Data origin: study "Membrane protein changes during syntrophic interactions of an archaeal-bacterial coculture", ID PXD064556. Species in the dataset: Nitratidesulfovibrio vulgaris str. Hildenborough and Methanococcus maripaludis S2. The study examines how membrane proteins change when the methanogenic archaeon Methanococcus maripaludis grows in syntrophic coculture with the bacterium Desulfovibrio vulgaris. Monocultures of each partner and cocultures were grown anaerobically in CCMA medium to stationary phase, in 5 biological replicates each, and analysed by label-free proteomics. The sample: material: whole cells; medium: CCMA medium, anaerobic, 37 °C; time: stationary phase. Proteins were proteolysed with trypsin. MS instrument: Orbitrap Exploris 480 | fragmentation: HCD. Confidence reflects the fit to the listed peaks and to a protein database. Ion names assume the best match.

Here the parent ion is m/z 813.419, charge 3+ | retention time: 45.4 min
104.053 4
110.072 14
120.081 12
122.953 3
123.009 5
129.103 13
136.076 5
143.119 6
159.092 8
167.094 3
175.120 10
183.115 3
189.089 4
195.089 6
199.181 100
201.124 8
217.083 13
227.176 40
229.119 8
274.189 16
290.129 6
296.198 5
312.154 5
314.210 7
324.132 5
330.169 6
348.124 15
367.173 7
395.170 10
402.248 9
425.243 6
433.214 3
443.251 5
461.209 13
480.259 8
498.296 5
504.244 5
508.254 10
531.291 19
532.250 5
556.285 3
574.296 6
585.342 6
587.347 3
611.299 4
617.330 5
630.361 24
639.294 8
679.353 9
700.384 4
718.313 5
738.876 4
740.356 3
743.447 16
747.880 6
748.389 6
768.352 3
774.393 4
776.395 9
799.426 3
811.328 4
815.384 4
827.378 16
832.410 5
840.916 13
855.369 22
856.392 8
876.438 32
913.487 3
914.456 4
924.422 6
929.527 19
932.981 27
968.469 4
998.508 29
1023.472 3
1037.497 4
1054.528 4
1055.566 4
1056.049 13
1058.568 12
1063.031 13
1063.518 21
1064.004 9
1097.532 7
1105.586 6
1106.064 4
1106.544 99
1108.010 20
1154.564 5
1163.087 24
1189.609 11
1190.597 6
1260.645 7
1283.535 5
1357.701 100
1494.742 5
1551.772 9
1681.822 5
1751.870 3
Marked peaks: imm. M at 104.053 | imm. H at 110.072 | imm. W at 159.092 | GH-CO internal at 167.094 | y1 at 175.120 | LS-H2O internal at 183.115 | SE-CO internal at 189.089 | GH internal at 195.089 | a2 at 199.181 | LS internal at 201.124 | SE internal at 217.083 | b2 at 227.176 | VE internal at 229.119 | y2 at 274.189 | b3-H2O at 296.198 | b3 at 314.210 | EGH internal at 324.132 | LSE internal at 330.169 | SEM internal at 348.124 | AEGH internal at 395.170 | y3 at 402.248 | b4-H2O at 425.243 | b4 at 443.251 | LSEM internal at 461.209 | y4 at 531.291 | b5-H2O at 556.285 | b5 at 574.296 | y5 at 630.361 | y11 2+ at 679.353 | y12-H2O 2+ at 738.876 | y6 at 743.447 | y12 2+ at 747.880 | y13 2+ at 776.395 | y14-NH3 2+ at 832.410 | y14 2+ at 840.916 | y15 2+ at 876.438 | y7 at 929.527 | y16 2+ at 932.981 | y17 2+ at 998.508 | y8 at 1058.568 | y18 2+ at 1063.031 | y19-H2O 2+ at 1097.532 | y19 2+ at 1106.544 | y20-NH3 2+ at 1154.564 | y20 2+ at 1163.087 | y9 at 1189.609 | y10 at 1260.645 | y11 at 1357.701 | y13 at 1551.772 | y15 at 1751.870
Best candidate: ILSEMLAEGHPAMEWLVEQVR
Estimated confidence: very high, 99%
Mods: none
Calculated mass: 2437.2134 Da
Share of listed intensity explained: 71%
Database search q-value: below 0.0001
Species: Nitratidesulfovibrio vulgaris
Residues whose order the peaks leave open: none